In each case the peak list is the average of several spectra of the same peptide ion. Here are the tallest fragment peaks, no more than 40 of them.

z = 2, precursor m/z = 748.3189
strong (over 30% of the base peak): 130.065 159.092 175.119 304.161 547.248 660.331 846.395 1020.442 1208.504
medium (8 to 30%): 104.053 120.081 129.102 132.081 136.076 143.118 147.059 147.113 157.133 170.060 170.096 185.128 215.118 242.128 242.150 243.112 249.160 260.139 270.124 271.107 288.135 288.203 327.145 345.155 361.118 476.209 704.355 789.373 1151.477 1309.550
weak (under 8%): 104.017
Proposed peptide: WTGMC(+71.04)GELAGDER
Match confidence: 99%
Chemical formula: C61H94N18O22S2 | Explained intensity: 60% | Backbone bonds with an ion: 9 of 12 | From protein: Phosphoenolpyruvate-protein phosphotransferase (ptsI, P08839) | Protein positions: 498-510 | Species: Escherichia coli | Residues whose order the peaks leave open: M4-C5, A9-D11
Matched peaks: 175.119 -> y1, 304.161 -> y2, 547.248 -> y5, 660.331 -> y6, 789.373 -> y7, 846.395 -> y8, 1151.477 -> y10, 1208.504 -> y11, 1309.550 -> y12, 288.135 -> b2, 345.155 -> b3, 270.124 -> b2-H2O, 327.145 -> b3-H2O, 260.139 -> a2, 157.133 -> internal LA-CO, 185.128 -> internal LA, 242.150 -> internal LAG, 361.118 -> internal C(+71.04)GE, 104.053 -> immonium M, 159.092 -> immonium W

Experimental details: The specimen is from Escherichia coli. MS/MS fragmentation: HCD.